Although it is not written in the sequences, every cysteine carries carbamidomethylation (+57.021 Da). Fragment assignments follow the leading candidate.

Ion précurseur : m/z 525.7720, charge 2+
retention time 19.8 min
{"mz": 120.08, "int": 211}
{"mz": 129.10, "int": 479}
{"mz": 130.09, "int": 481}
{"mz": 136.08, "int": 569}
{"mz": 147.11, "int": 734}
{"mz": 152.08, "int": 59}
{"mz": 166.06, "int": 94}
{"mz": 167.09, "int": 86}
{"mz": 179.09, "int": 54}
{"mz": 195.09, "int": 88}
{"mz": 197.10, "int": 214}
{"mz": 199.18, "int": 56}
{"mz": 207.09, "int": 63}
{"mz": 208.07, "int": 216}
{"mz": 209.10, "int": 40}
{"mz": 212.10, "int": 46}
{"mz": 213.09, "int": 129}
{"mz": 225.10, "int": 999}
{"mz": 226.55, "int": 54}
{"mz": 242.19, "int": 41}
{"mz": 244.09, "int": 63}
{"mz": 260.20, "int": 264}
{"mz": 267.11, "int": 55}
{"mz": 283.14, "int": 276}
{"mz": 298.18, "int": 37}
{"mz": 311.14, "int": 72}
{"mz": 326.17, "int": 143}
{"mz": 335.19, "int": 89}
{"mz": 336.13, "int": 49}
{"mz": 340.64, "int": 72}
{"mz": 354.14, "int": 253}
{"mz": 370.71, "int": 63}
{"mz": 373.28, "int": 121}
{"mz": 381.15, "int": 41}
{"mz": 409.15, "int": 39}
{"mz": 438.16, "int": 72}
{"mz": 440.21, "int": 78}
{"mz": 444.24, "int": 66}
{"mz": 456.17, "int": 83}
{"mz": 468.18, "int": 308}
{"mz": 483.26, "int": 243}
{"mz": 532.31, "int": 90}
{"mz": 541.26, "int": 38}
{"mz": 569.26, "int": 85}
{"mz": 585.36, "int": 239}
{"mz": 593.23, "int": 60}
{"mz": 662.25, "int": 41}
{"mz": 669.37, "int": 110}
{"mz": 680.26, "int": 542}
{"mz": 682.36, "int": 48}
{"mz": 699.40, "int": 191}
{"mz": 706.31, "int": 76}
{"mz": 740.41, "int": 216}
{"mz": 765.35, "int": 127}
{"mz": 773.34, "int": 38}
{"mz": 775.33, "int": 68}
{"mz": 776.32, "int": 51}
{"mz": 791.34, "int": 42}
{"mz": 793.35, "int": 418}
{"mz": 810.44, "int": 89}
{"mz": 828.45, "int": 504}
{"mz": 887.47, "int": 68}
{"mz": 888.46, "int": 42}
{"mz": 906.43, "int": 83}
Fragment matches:
147.11: y1+ +K
260.20: y2+ +I
532.31: y5+ +NGT
669.37: y6+ +H
335.19: y6++
740.41: y7+ +A
370.71: y7++
887.47: y8+ +F
444.24: y8++
311.14: b2+ +YF
791.34: b7+
129.10: y1-H2O+
130.09: y1-NH3+
242.19: y2-H2O+
773.34: b7-H2O+
283.14: a2+
120.08: immonium F
136.08: immonium Y
Hits:
- YFAHNGTIK (confidence 0.99)
Mods: none
Calculated mass: 1049.5294 Da
Mass error: +0.0 ppm
Explained intensity: 37%
Bond coverage: 6 of 8
From protein: Glutamine amidotransferase (Ferpe_0581, H9UB19)

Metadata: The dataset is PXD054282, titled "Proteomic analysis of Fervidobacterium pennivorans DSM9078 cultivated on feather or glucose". The sample was taken from Fervidobacterium pennivorans DSM 9078. Sample details: strain: DSM 9078; genome: CP003260. Proteins were cut into peptides with trypsin. The spectra were recorded on Orbitrap Exploris 480.